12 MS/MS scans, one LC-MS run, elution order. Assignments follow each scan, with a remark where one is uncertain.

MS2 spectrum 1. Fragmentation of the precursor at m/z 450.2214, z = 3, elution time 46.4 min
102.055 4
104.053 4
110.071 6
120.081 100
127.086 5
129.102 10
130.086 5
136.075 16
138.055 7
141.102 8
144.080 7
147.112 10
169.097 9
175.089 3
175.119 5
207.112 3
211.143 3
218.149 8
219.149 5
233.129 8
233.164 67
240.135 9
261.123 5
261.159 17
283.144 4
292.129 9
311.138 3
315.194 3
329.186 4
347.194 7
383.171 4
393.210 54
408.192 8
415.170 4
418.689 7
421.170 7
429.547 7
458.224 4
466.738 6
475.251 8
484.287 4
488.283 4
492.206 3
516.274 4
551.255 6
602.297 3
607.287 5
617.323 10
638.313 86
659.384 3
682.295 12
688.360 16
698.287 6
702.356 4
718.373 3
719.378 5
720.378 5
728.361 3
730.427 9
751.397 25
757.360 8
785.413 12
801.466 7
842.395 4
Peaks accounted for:
| m/z | ion |
|---|---|
| 147.112 | y1 +K |
| 484.287 | y4 +THV |
| 728.361 | y6 +DE |
| 842.395 | y7 +N |
| 261.123 | b2 +PY |
| 408.192 | b3 +F |
| 129.102 | y1-H2O |
| 130.086 | y1-NH3 |
| 233.129 | a2 |
| 102.055 | imm(E) |
| 110.071 | imm(H) |
| 120.081 | imm(F) |
| 136.075 | imm(Y) |
Likeliest peptide: PYFVNDETHVK
Match confidence: fair, 70%
Other contenders: other (speculative, 30%)
Neutral mass: 1347.642 Da

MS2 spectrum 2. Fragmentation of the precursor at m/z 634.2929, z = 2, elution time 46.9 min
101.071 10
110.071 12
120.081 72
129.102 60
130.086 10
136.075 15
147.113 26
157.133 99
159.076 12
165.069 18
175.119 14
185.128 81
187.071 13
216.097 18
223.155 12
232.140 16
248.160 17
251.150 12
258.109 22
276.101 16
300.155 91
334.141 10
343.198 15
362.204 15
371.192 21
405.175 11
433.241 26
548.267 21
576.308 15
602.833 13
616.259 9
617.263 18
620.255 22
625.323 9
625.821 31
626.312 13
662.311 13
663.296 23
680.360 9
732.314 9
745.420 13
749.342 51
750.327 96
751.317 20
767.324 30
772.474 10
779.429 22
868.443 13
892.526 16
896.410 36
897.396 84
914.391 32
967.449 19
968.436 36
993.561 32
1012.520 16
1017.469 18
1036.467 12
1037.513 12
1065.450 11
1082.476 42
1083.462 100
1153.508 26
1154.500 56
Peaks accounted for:
| m/z | ion |
|---|---|
| 147.113 | y1 +K |
| 248.160 | y2 +T |
| 362.204 | y3 +N |
| 433.241 | y4 +A |
| 548.267 | y5 +D |
| 663.296 | y6 +N[Deamidated] |
| 750.327 | y7 +S |
| 897.396 | y8 +F |
| 968.436 | y9 +A |
| 1083.462 | y10 +D |
| 1154.500 | y11 +A |
| 185.128 | b2 +IA |
| 300.155 | b3 +D |
| 371.192 | b4 +A |
| 129.102 | y1-H2O |
| 130.086 | y1-NH3 |
| 732.314 | y7-H2O |
| 1065.450 | y10-H2O |
| 157.133 | a2 |
| 343.198 | a4 |
| 159.076 | int. AD-CO |
| 187.071 | int. AD |
| 216.097 | int. NT |
| 258.109 | int. ADA |
| 334.141 | int. DAF |
| 405.175 | int. ADAF |
| 120.081 | imm(F) |
Likeliest peptide: IADAFSN[Deamidated]DANTK
Match confidence: good, 95%
Other contenders: none
Modifications: deamidation on N7; Precursor error: -1.2 ppm; Neutral mass: 1266.571 Da

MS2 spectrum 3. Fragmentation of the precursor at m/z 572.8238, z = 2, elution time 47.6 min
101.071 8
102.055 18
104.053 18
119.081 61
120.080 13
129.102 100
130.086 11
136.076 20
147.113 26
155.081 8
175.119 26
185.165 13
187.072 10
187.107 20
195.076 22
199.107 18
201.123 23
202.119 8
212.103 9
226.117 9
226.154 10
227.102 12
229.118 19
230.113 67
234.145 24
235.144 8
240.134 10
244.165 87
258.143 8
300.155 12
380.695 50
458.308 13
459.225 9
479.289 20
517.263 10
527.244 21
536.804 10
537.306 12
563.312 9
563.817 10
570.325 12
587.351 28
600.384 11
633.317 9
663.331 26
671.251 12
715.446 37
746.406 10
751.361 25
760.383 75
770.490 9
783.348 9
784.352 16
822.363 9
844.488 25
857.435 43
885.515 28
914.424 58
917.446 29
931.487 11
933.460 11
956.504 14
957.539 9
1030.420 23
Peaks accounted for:
| m/z | ion |
|---|---|
| 175.119 | y1 +R |
| 458.308 | y4 +VAI |
| 587.351 | y5 +E |
| 715.446 | y6 +K |
| 844.488 | y7 +E |
| 479.289 | y8^2 +L |
| 536.804 | y9^2 +D |
| 187.072 | b2 +AD |
| 300.155 | b3 +L |
| 570.325 | y5-NH3 |
| 563.312 | precursor-H2O^2 |
| 102.055 | imm(E) |
| 537.306 | y9^2+i |
| 563.817 | precursor-H2O^2+i |
Likeliest peptide: ADLEKEVAIR picked at isotope +1
Match confidence: fair, 70%
Other contenders: ADLEKEVALR picked at isotope +1 (speculative, 30%)
Neutral mass: 1143.633 Da (M+1 peak)

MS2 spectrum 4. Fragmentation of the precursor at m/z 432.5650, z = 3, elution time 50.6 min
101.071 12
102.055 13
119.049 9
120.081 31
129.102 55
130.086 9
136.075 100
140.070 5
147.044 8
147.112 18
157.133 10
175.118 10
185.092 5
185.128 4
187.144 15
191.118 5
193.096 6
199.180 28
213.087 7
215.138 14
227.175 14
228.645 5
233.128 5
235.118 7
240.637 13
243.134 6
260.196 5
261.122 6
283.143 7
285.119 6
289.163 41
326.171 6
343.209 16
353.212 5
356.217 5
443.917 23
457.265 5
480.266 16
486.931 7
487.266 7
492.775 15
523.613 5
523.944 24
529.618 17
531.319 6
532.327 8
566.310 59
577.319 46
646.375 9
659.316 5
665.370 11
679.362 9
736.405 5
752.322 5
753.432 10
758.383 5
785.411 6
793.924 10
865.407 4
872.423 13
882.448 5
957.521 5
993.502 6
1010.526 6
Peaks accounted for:
| m/z | ion |
|---|---|
| 147.112 | y1 +K |
| 260.196 | y2 +I |
| 492.775 | y8^2 |
| 566.310 | y9^2 +F |
| 129.102 | y1-H2O |
| 130.086 | y1-NH3 |
| 228.645 | y4-NH3^2 |
| 283.143 | a2 |
| 102.055 | imm(E) |
| 120.081 | imm(F) |
| 136.075 | imm(Y) |
Likeliest peptide: YFRPEEVNIK picked at isotope +1
Match confidence: fair, 75%
Other contenders: other (speculative, 25%)
Neutral mass: 1294.673 Da (M+1 peak)

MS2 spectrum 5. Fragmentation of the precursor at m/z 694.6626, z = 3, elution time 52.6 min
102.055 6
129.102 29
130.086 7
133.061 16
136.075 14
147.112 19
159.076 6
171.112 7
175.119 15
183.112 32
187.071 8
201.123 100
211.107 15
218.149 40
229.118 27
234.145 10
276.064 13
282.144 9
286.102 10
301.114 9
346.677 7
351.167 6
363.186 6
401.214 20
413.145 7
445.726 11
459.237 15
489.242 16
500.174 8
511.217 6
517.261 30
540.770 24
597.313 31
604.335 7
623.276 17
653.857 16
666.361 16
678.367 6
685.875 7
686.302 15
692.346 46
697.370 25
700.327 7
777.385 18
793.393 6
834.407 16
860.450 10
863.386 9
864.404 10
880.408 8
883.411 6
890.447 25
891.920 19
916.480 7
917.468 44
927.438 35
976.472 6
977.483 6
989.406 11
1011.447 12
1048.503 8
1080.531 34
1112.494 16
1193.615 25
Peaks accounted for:
| m/z | ion |
|---|---|
| 147.112 | y1 +K |
| 218.149 | y2 +A |
| 517.261 | y5 +PSN[Deamidated] |
| 860.450 | y9 |
| 917.468 | y10 +G |
| 459.237 | y10^2 |
| 1080.531 | y11 +Y |
| 540.770 | y11^2 |
| 1193.615 | y12 +L |
| 597.313 | y12^2 |
| 653.857 | y13^2 +I |
| 697.370 | y14^2 +S |
| 777.385 | y15^2 +C[Carbamidomethyl] |
| 834.407 | y16^2 +N |
| 891.920 | y17^2 +D |
| 927.438 | y18^2 +A |
| 229.118 | b2 +EV |
| 129.102 | y1-H2O |
| 130.086 | y1-NH3 |
| 883.411 | y17-NH3^2 |
| 211.107 | b2-H2O |
| 282.144 | b3-H2O |
| 511.217 | b5-H2O |
| 102.055 | a1 |
| 201.123 | a2 |
| 159.076 | int. SA |
| 171.112 | int. VA |
| 187.071 | int. AD |
| 301.114 | int. ADN |
| 136.075 | imm(Y) |
Likeliest peptide: EVADNC[Carbamidomethyl]SILYGGSAKPSN[Deamidated]AK
Match confidence: firm, 98%
Other contenders: none
Modifications: carbamidomethylation on C6 and deamidation on N18; Precursor error: -3.6 ppm; From protein: Triosephosphate isomerase (tpiA, A0A139LST5); Protein's organism: Bacteroides intestinalis; Neutral mass: 2080.966 Da

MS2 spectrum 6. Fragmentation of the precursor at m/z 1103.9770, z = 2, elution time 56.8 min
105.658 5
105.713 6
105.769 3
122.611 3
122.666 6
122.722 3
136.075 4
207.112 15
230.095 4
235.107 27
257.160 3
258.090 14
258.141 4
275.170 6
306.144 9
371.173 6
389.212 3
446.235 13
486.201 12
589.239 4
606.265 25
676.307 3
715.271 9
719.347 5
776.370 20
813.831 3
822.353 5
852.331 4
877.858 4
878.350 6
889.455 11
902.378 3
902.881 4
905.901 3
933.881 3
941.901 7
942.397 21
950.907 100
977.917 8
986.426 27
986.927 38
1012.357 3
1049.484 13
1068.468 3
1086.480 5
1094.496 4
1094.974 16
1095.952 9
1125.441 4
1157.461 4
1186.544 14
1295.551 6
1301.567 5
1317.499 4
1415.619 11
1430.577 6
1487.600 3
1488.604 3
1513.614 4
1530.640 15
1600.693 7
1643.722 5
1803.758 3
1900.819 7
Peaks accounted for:
| m/z | ion |
|---|---|
| 275.170 | y2 +QK |
| 389.212 | y3 +N |
| 446.235 | y4 +G |
| 606.265 | y5 +C[Carbamidomethyl] |
| 719.347 | y6 +I |
| 776.370 | y7 +G |
| 889.455 | y8 +L |
| 1049.484 | y9 +C[Carbamidomethyl] |
| 1186.544 | y10 +H |
| 1301.567 | y11 +D |
| 1415.619 | y12 +N |
| 1530.640 | y13 +D |
| 1643.722 | y14 +I |
| 1803.758 | y15 +C[Carbamidomethyl] |
| 902.378 | y15^2 |
| 1900.819 | y16 +P |
| 950.907 | y16^2 |
| 986.426 | y17^2 +A |
| 235.107 | b2 +AY |
| 306.144 | b3 +A |
| 676.307 | b6 +PC[Carbamidomethyl]I |
| 1157.461 | b10 |
| 1317.499 | b11 +C[Carbamidomethyl] |
| 1430.577 | b12 +L |
| 1487.600 | b13 +G |
| 1600.693 | b14 +I |
| 257.160 | y2-H2O |
| 258.141 | y2-NH3 |
| 589.239 | y5-NH3 |
| 1513.614 | y13-NH3 |
| 941.901 | y16-H2O^2 |
| 942.397 | y16-NH3^2 |
| 977.917 | y17-NH3^2 |
| 207.112 | a2 |
| 230.095 | int. PC[Carbamidomethyl]-CO |
| 258.090 | int. PC[Carbamidomethyl] |
| 371.173 | int. PC[Carbamidomethyl]I |
| 486.201 | int. PC[Carbamidomethyl]ID |
| 715.271 | int. PC[Carbamidomethyl]IDND |
| 136.075 | imm(Y) |
| 902.881 | y15^2+i |
| 986.927 | y17^2+i |
| 1488.604 | b13+i |
Likeliest peptide: AYAPC[Carbamidomethyl]IDNDHC[Carbamidomethyl]LGIC[Carbamidomethyl]GNQK picked at isotope +1
Match confidence: firm, 99%
Other contenders: none
Modifications: carbamidomethylation on C5, carbamidomethylation on C11 and carbamidomethylation on C15; Neutral mass: 2205.939 Da (M+1 peak)

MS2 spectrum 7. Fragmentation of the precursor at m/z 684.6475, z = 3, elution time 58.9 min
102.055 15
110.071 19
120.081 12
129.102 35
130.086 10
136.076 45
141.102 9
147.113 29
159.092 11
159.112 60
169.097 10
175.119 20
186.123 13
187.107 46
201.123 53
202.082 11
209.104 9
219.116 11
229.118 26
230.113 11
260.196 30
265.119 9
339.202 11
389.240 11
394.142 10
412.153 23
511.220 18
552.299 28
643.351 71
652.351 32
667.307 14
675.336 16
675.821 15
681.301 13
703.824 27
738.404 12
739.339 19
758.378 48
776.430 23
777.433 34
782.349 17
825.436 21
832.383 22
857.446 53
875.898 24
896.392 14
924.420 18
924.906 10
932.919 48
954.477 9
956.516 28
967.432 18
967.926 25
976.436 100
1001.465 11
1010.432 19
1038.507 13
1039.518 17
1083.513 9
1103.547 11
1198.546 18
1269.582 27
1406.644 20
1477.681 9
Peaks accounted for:
| m/z | ion |
|---|---|
| 147.113 | y1 +K |
| 260.196 | y2 +L |
| 389.240 | y3 +E |
| 552.299 | y4 +Y |
| 738.404 | y6 +SV |
| 825.436 | y7 +S |
| 954.477 | y8 +E |
| 1083.513 | y9 +E |
| 1198.546 | y10 +D |
| 1269.582 | y11 +A |
| 1406.644 | y12 +H |
| 703.824 | y12^2 |
| 1477.681 | y13 +A |
| 739.339 | y13^2 |
| 832.383 | y14^2 +W |
| 875.898 | y15^2 +S |
| 932.919 | y16^2 +N |
| 976.436 | y17^2 +S |
| 187.107 | b2 +VS |
| 129.102 | y1-H2O |
| 130.086 | y1-NH3 |
| 967.432 | y17-H2O^2 |
| 967.926 | y17-NH3^2 |
| 169.097 | b2-H2O |
| 159.112 | a2 |
| 202.082 | int. SN |
| 209.104 | int. AH |
| 102.055 | imm(E) |
| 110.071 | imm(H) |
| 136.076 | imm(Y) |
| 159.092 | imm(W) |
Likeliest peptide: VSNSWAHADEESSVYELK picked at isotope +1
Match confidence: firm, 99%
Other contenders: none
Modifications: none; From protein: Phenylalanine--tRNA ligase beta subunit (pheT, A0A6N2S8Z9); Protein's organism: Bacteroides intestinalis; Neutral mass: 2050.921 Da (M+1 peak)

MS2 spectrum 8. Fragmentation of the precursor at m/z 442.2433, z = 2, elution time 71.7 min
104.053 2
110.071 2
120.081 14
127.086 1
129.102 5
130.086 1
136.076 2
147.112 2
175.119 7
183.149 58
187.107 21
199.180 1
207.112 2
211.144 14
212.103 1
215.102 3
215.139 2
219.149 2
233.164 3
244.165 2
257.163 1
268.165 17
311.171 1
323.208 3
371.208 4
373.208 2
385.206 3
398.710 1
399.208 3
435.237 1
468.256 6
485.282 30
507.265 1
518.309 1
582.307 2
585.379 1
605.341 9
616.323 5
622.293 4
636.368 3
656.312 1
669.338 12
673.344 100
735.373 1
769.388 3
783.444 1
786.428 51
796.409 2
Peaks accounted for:
| m/z | ion |
|---|---|
| 175.119 | y1 +R |
| 485.282 | y4 +PNV |
| 616.323 | y5 +M |
| 673.344 | y6 +G |
| 786.428 | y7 +L |
| 211.144 | b2 +PL |
| 268.165 | b3 +G |
| 399.208 | b4 +M |
| 257.163 | y2-NH3 |
| 468.256 | y4-NH3 |
| 656.312 | y6-NH3 |
| 385.206 | y7-NH3^2 |
| 183.149 | a2 |
| 371.208 | a4 |
| 212.103 | int. PN |
| 311.171 | int. PNV |
| 104.053 | imm(M) |
Likeliest peptide: PLGMPNVR
Match confidence: firm, 99%
Other contenders: none
Modifications: none; Precursor error: -2.8 ppm; Neutral mass: 882.472 Da

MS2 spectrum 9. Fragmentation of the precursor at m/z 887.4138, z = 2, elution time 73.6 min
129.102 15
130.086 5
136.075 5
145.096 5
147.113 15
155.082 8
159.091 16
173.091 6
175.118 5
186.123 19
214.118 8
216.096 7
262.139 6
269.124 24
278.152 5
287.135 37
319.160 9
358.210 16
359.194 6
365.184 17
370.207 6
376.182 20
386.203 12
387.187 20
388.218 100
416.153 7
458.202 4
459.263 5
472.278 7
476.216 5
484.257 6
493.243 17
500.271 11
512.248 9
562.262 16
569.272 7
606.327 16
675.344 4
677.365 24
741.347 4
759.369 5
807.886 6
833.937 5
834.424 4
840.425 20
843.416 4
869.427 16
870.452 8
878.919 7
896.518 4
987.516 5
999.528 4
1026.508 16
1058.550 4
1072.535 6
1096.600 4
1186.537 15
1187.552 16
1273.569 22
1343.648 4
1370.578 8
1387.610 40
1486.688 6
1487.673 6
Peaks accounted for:
| m/z | ion |
|---|---|
| 147.113 | y1 +K |
| 278.152 | y2 +M |
| 365.184 | y3 +S |
| 493.243 | y4 +Q |
| 606.327 | y5 +L |
| 677.365 | y6 +A |
| 840.425 | y7 +Y |
| 1026.508 | y8 +W |
| 1186.537 | y9 +C[Carbamidomethyl] |
| 1273.569 | y10 +S |
| 1387.610 | y11 +N |
| 1486.688 | y12 +V |
| 173.091 | b2 +AT |
| 287.135 | b3 +N |
| 386.203 | b4 +V |
| 129.102 | y1-H2O |
| 130.086 | y1-NH3 |
| 476.216 | y4-NH3 |
| 1370.578 | y11-NH3 |
| 155.082 | b2-H2O |
| 269.124 | b3-H2O |
| 569.272 | b6-H2O |
| 145.096 | a2 |
| 358.210 | a4 |
| 186.123 | int. NV-CO |
| 214.118 | int. NV |
| 216.096 | int. TN |
| 136.075 | imm(Y) |
| 159.091 | imm(W) |
Likeliest peptide: ATNVNSC[Carbamidomethyl]WYALQSMK picked at isotope +1
Match confidence: firm, 99%
Other contenders: none
Modifications: carbamidomethylation on C7; From protein: UDP-N-acetylmuramoylalanine--D-glutamate ligase (murD, A0A6N2X335); Protein's organism: Bacteroides intestinalis; Neutral mass: 1772.813 Da (M+1 peak)

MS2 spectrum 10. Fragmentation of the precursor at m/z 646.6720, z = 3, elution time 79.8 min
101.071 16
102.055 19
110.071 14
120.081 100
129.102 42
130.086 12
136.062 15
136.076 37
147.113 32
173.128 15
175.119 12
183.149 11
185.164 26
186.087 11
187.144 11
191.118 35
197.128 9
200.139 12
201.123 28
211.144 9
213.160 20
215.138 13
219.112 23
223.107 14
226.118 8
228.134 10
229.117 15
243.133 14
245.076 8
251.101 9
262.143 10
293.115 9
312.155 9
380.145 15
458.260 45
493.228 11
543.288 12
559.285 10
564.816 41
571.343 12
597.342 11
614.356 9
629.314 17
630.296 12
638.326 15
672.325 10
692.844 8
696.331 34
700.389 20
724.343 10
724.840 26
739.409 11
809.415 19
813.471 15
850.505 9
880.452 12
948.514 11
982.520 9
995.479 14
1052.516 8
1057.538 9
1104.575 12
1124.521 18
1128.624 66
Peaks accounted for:
| m/z | ion |
|---|---|
| 147.113 | y1 +K |
| 458.260 | y4 +PVD |
| 571.343 | y5 +I |
| 700.389 | y6 +E |
| 813.471 | y7 +L |
| 1057.538 | y9 +DE |
| 696.331 | b6 |
| 809.415 | b7 +L |
| 880.452 | b8 +A |
| 995.479 | b9 +D |
| 1124.521 | b10 +E |
| 129.102 | y1-H2O |
| 130.086 | y1-NH3 |
| 312.155 | int. PVD |
| 102.055 | imm(E) |
Likeliest peptide: RPSPEELADELEIPVDK picked at isotope +1
Match confidence: firm, 99%
Other contenders: none
Modifications: none; Neutral mass: 1936.994 Da (M+1 peak)

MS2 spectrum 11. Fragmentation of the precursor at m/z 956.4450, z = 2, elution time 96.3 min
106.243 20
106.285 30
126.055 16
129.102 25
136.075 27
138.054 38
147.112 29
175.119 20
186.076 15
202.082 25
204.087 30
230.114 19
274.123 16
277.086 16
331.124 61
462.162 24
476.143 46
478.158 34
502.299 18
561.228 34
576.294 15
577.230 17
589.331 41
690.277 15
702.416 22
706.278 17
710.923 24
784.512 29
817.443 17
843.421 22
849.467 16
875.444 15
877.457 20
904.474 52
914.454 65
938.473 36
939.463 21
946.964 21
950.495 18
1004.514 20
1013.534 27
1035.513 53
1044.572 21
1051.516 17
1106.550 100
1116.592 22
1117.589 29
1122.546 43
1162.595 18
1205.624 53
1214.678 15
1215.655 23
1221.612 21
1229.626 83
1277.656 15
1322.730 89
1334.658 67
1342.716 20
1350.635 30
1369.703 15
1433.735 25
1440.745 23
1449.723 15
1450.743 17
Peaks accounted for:
| m/z | ion |
|---|---|
| 147.112 | y1 +K |
| 502.299 | y4 +NQL |
| 589.331 | y5 +S |
| 702.416 | y6 +I |
| 817.443 | y7 +D |
| 904.474 | y8 +S |
| 1035.513 | y9 +M |
| 1106.550 | y10 +A |
| 1205.624 | y11 +V |
| 1334.658 | y12 +E |
| 1433.735 | y13 +V |
| 202.082 | b2 +SN |
| 331.124 | b3 +E |
| 478.158 | b4 +M[Oxidation] |
| 577.230 | b5 +V |
| 706.278 | b6 +E |
| 129.102 | y1-H2O |
Likeliest peptide: SNEM[Oxidation]VEVAMSDISNQLK picked at isotope +1
Match confidence: firm, 99%
Other contenders: none
Modifications: oxidation on M4; Neutral mass: 1910.875 Da (M+1 peak)

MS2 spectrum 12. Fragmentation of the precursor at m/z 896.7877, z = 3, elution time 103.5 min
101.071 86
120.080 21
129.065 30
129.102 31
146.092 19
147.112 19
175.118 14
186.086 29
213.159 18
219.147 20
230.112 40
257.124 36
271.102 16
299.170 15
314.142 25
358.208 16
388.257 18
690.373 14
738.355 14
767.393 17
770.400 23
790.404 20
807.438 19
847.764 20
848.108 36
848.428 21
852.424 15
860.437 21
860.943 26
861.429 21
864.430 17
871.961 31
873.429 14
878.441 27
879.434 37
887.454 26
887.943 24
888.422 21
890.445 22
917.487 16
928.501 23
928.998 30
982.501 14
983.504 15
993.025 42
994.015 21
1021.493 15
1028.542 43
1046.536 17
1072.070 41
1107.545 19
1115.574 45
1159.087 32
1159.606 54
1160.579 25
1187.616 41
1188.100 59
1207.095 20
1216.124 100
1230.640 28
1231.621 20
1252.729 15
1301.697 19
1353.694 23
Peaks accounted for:
| m/z | ion |
|---|---|
| 147.112 | y1 +K |
| 388.257 | y3 +LQ |
| 917.487 | y8 |
| 1046.536 | y9 +E |
| 1159.606 | y10 +L |
| 1230.640 | y11 +A |
| 1301.697 | y12 +A |
| 807.438 | y15^2 +ALQ |
| 871.961 | y16^2 +E |
| 928.501 | y17^2 +I |
| 993.025 | y18^2 +E |
| 1028.542 | y19^2 +A |
| 1072.070 | y20^2 +S |
| 1115.574 | y21^2 +S |
| 1159.087 | y22^2 +S |
| 1187.616 | y23^2 +G |
| 1216.124 | y24^2 +G |
| 129.065 | b2 +AG |
| 257.124 | b3 +Q |
| 314.142 | b4 +G |
| 1207.095 | b25^2 |
| 129.102 | y1-H2O |
| 101.071 | a2 |
| 890.445 | precursor-H2O^3 |
| 186.086 | int. GQ |
| 928.998 | y17^2+i |
Likeliest peptide: AGQGGSSSAEIEALQAALEKAQSDLQK picked at isotope +1
Match confidence: firm, 99%
Other contenders: none
Modifications: none; Neutral mass: 2687.341 Da (M+1 peak)

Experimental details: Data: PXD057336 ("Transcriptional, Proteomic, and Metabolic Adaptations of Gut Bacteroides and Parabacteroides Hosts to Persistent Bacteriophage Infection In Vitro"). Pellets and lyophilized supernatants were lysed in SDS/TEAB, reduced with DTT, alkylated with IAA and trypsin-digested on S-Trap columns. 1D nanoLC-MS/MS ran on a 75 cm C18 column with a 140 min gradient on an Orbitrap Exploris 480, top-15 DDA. The protease here was trypsin. Instrument = Orbitrap Exploris 480; fragmentation = HCD.